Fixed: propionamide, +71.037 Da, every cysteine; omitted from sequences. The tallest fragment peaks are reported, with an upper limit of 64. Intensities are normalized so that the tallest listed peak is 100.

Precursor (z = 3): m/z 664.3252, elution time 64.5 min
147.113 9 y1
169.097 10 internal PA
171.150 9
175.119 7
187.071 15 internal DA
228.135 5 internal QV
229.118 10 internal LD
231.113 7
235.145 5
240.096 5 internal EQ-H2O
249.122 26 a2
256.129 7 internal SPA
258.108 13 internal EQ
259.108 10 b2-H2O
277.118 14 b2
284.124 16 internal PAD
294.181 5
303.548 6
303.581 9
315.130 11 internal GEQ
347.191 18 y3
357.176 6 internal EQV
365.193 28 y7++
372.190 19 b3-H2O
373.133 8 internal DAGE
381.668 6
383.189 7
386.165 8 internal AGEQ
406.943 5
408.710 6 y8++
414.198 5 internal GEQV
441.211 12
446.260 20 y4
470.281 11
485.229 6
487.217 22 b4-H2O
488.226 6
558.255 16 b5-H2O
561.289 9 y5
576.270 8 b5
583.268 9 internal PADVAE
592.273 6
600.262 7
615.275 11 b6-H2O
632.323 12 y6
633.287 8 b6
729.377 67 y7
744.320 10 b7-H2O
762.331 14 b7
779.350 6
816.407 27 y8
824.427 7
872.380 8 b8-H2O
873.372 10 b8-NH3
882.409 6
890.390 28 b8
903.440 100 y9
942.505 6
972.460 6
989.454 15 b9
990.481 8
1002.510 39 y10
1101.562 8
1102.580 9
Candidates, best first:
* EFLDAGEQVVSSPADVAEK, probability 99%
Backbone bonds with an ion: 14 of 18; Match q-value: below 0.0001; Source protein: 3-hydroxyisobutyrate dehydrogenase, mitochondrial (HIBADH, Q2HJD7); Residues: 77-95; Order not fixed by the main ion series: E1-F2, L3-A5, A17-E18

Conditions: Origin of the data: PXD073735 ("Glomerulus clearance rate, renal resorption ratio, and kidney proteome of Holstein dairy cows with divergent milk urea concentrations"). Sample origin: Bos taurus. Sample details: strain: German Holstein; material: kidney cortex and medulla; medium: total mixed ration, 15% crude protein. The peptides result from digestion with trypsin. Instrument for these spectra: Q Exactive HF.